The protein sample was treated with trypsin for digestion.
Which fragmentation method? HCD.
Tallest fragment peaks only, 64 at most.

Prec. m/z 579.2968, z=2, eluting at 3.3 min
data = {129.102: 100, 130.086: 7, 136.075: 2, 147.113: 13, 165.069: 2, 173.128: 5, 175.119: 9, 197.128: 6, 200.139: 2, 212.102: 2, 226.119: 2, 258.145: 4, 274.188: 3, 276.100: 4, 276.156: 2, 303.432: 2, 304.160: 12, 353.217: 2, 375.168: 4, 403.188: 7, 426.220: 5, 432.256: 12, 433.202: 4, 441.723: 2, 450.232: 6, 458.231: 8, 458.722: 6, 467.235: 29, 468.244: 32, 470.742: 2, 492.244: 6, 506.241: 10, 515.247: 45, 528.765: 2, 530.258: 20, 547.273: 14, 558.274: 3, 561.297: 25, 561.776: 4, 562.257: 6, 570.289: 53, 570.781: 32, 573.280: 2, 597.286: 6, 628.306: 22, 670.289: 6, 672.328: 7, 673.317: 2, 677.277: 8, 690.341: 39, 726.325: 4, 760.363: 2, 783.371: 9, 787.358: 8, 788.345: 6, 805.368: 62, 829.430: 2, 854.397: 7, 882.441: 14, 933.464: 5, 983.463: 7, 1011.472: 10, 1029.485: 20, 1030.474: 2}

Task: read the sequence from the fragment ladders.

The neutral mass of the precursor (m/z 579.2968, 2+) is 1156.579 Da.

y series, C-terminal end first, starting from the mass of water plus a proton (19.018):
y1 147.113: +128.095 = K
y2 276.156: +129.043 = E
y3 432.256: +156.100 = R
y4 561.297: +129.041 = E
y5 690.341: +129.044 = E
y6 805.368: +115.027 = D
y7 933.464: +128.096 = K
Difference between MH+ and the last y ion: 224.12 = an open gap

b series | from N-terminus | start H+ (1.007):
b? 353.217: +352.210 = an open gap
b? 468.244: +115.027 = D
b? 597.286: +129.042 = E
b? 726.325: +129.039 = E
b? 882.441: +156.116 = R
b? 1011.472: +129.031 = E
The whole peptide (MH+ - H2O) lies 128.10 above the last b ion, matching K

From these steps alone: {224.12}KDEEREK.

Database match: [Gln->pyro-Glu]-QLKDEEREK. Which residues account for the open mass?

[Gln->pyro-Glu]-QL weighs 224.116, for the gap of 224.12.
Calculated mass 1156.572 Da; observed 1156.579 Da.

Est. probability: 0.90
Fragment assignments:
147.113 y(1)
276.156 y(2)
432.256 y(3)
561.297 y(4)
690.341 y(5)
805.368 y(6)
403.188 y(6)++
933.464 y(7)
467.235 y(7)++
353.217 b(3)
468.244 b(4)
597.286 b(5)
726.325 b(6)
882.441 b(7)
441.723 b(7)++
1011.472 b(8)
506.241 b(8)++
129.102 y(1)-H2O
130.086 y(1)-NH3
258.145 y(2)-H2O
672.328 y(5)-H2O
673.317 y(5)-NH3
787.358 y(6)-H2O
788.345 y(6)-NH3
458.231 y(7)-H2O++
458.722 y(7)-NH3++
450.232 b(4)-H2O
433.202 b(7)-NH3++
197.128 a(2)
570.289 prec-H2O++
570.781 prec-NH3++